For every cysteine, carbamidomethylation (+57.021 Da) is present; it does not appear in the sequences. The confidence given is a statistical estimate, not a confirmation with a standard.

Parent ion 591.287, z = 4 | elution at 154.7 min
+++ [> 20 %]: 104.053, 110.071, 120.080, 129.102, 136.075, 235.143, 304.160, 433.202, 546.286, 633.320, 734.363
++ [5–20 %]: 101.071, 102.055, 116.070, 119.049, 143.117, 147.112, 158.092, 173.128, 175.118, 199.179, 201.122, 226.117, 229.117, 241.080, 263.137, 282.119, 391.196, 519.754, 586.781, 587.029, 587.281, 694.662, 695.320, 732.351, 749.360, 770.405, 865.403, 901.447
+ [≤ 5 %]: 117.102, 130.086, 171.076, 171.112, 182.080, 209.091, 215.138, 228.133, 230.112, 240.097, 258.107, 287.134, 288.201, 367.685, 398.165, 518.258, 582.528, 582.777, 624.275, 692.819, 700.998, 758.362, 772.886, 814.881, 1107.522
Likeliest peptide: YVQESNKYKEDLMTSLEER
Conf.: high
Lower-ranked matches: none in contention
Modifications: none
Formula: C101H160N26O37S
Backbone bonds with an ion: 10 of 18
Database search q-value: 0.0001
Protein: Bm3738 (Bm1_42885, A0A0H5S9V5)
Protein positions: 69-87
Order not shown by the fragments: Y1-V2, E4-D11
Interpreted peaks: 101.071: imm(Q); 102.055: imm(E); 104.053: imm(M); 136.075: imm(Y); 158.092: y1-NH3; 173.128: int. SL-CO; 175.118: y1; 201.122: int. SL; 228.133: int. VQ; 229.117: int. DL; 230.112: int. QE-CO; 235.143: a2; 240.097: int. QE-H2O; 258.107: int. QE; 263.137: b2; 287.134: y2-NH3; 304.160: y2; 367.685: y6++; 391.196: b3; 433.202: y3; 546.286: y4; 586.781: precursor-H2O++++; 587.029: precursor-NH3++++; 587.281: precursor-NH3++++ isotope; 633.320: y5; 692.819: b11++; 734.363: y6; 749.360: b12++; 814.881: b13++; 865.403: y7

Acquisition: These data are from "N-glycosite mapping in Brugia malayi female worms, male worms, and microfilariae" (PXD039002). This sample is of Brugia malayi origin. Recorded for this sample: material: whole worms; time: adult male; treatment: PNGase F deglycosylation in 18O water; extract: total tryptic peptides (no enrichment). Protease for the digest: trypsin. Instrument = Q Exactive.